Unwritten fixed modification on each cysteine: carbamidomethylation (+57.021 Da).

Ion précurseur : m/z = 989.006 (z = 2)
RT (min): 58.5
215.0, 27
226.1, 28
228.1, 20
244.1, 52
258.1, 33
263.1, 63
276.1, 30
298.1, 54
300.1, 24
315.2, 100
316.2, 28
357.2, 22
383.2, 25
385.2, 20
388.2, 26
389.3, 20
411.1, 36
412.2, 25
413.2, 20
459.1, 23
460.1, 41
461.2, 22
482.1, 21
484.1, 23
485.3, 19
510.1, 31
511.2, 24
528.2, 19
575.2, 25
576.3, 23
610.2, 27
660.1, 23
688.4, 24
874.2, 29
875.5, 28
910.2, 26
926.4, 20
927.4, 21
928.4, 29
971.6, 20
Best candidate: ANELGYDQVLWLDAIEK, very strong
Mods: none; Formula: C90H137N21O29; Calculated monoisotopic mass: 1975.9891 Da; Matched intensity: 32%; Bond coverage: 5 of 16; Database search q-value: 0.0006; Neutral mass: 1975.997 Da; Order not fixed by the main ion series: A1-E3, L4-W11, A14-I15, E16-K17
Peaks accounted for:
215.0, 27 [n/a]
226.1, 28 [n/a]
228.1, 20 [n/a]
244.1, 52 [n/a]
258.1, 33 [y2-H2O]
263.1, 63 [n/a]
276.1, 30 [y2]
298.1, 54 [b3-NH3]
300.1, 24 [n/a]
315.2, 100 [b3]
316.2, 28 [n/a]
357.2, 22 [n/a]
383.2, 25 [n/a]
385.2, 20 [n/a]
388.2, 26 [n/a]
389.3, 20 [n/a]
411.1, 36 [b4-NH3]
412.2, 25 [n/a]
413.2, 20 [n/a]
459.1, 23 [n/a]
460.1, 41 [y4]
461.2, 22 [n/a]
482.1, 21 [n/a]
484.1, 23 [n/a]
485.3, 19 [n/a]
510.1, 31 [n/a]
511.2, 24 [n/a]
528.2, 19 [n/a]
575.2, 25 [y5]
576.3, 23 [n/a]
610.2, 27 [n/a]
660.1, 23 [n/a]
688.4, 24 [y6]
874.2, 29 [b8-NH3 or y7]
875.5, 28 [n/a]
910.2, 26 [n/a]
926.4, 20 [n/a]
927.4, 21 [n/a]
928.4, 29 [n/a]
971.6, 20 [n/a]

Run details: The sample was obtained from Bacillus subtilis subsp. subtilis NCIB 3610 = ATCC 6051 = DSM 10. Cell pellets lysed in 6 M guanidine HCl with heating, methanol precipitation, reduction/alkylation (TCEP/CAA) in urea, overnight trypsin digestion, Strata-X desalting; peptides analysed by nanoLC-MS/MS on Orbitrap instruments. Conditions of this sample: strain: NCIB 3610; material: pellicle biofilm cells; time: 28 h. Enzymatic digestion was performed using trypsin. How were the ions fragmented? By HCD. Fragment masses are of low resolution, good to about 0.5 m/z.